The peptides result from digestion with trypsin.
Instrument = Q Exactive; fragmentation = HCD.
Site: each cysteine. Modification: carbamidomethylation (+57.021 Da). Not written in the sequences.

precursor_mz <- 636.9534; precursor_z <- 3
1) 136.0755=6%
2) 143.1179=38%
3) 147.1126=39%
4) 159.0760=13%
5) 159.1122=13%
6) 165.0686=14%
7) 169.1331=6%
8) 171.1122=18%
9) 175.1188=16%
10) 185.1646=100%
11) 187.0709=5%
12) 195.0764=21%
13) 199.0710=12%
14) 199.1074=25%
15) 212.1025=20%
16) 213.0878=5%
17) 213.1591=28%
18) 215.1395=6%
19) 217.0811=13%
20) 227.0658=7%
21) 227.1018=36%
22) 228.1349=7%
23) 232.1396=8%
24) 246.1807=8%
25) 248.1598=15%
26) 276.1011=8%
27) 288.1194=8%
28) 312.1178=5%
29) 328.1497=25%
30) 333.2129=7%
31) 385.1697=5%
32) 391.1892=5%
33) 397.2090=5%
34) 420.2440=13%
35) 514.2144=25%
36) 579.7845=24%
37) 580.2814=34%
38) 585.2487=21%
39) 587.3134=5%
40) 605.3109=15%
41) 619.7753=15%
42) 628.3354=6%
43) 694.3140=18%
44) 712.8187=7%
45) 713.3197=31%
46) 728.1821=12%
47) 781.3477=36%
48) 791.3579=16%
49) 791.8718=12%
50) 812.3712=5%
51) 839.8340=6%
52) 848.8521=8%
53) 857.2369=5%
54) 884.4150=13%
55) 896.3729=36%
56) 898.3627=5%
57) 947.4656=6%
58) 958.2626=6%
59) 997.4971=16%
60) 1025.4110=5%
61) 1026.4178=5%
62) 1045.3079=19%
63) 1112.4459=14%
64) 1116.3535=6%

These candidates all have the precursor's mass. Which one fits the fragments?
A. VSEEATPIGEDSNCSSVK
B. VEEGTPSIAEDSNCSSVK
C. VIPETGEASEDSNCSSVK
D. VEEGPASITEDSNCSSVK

Choose C, VIPETGEASEDSNCSSVK. Matched b and y ions per candidate: 9 for A, 9 for B, 12 for C and 9 for D.

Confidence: 99%
Explained peaks: 147.1126 = y1, 185.1646 = a2, 213.1591 = b2, 246.1807 = y2, 288.1194 = int ETG, 328.1497 = int PET, 333.2129 = y3, 385.1697 = int PETG, 420.2440 = y4, 514.2144 = int PETGE, 580.2814 = y5, 585.2487 = int PETGEA, 694.3140 = y6, 781.3477 = y7, 839.8340 = y16-H2O 2+, 848.8521 = y16 2+, 896.3729 = y8, 1025.4110 = y9, 1026.4178 = y9 iso1, 1112.4459 = y10